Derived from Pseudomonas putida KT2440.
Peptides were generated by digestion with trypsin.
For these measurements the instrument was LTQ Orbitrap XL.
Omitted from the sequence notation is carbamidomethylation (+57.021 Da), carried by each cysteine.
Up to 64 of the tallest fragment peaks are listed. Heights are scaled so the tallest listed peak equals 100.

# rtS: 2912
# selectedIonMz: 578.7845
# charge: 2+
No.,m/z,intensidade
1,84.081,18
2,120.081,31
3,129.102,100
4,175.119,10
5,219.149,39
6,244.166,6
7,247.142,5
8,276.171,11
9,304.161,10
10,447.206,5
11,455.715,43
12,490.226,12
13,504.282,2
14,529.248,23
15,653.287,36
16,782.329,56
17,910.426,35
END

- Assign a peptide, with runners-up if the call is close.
  VFKEYGEER - 0.99

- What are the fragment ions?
  K-NH3 immonium 84.081, F immonium 120.081, y1 175.119, a2 219.149, b2 247.142, FK internal 276.171, y2 304.161, y7-NH3(2+) 447.206, y7(2+) 455.715, y4 490.226, b4 504.282, y8(2+) 529.248, y5 653.287, y6 782.329, y7 910.426

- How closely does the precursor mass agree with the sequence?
  Compared with the calculated m/z (578.7853), the error amounts to -1.4 ppm.

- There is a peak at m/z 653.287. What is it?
  It is y5 at m/z 653.287: the last 5 residues (YGEER), charge 1+.